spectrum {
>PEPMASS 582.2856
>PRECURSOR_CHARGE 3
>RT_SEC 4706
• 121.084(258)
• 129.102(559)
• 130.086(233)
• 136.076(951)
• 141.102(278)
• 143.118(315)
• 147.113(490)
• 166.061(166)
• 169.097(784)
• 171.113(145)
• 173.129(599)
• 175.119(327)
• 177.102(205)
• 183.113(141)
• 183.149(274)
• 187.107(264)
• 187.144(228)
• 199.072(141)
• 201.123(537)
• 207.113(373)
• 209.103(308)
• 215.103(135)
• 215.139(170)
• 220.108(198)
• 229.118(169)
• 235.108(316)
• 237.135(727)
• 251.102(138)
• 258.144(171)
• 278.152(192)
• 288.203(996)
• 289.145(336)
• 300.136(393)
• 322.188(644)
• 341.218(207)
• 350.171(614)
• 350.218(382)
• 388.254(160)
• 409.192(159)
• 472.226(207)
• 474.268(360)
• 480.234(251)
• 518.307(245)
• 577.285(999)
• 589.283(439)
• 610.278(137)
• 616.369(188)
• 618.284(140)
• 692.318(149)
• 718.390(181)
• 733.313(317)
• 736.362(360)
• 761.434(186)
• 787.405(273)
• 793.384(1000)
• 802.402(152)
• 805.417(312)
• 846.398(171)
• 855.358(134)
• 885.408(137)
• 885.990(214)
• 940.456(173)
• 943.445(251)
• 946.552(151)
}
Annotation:
175.119 → y1 +R
618.284 → y5
733.313 → y6 +D
846.398 → y7 +L
943.445 → y8 +P
472.226 → y8²⁺
802.402 → b7
136.076 → imm. Y
Candidate sequences:
  YPEADLLPLDQDEAR (good, 90%)
Molecular formula: C76H117N19O28 | Theoretical neutral mass: 1743.8315 Da | Error: +2.0 ppm | Intensity explained: 12% | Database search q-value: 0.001 | Protein match: Uncharacterized protein (GL50803_009861, A8BL74) | Residues: 61-75 | Organism: Giardia intestinalis | Neutral mass: 1743.835 Da

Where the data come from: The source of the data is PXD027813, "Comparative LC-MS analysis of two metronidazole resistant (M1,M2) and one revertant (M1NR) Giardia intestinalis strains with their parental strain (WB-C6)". The sample is from Giardia lamblia ATCC 50803. Sample details: material: trophozoite cells; medium: TYI-S-33; strain: WB-C6; genotype: parental, metronidazole sensitive. Peptides were generated by digestion with trypsin. Mass spectrometer Q Exactive Plus, fragmentation HCD.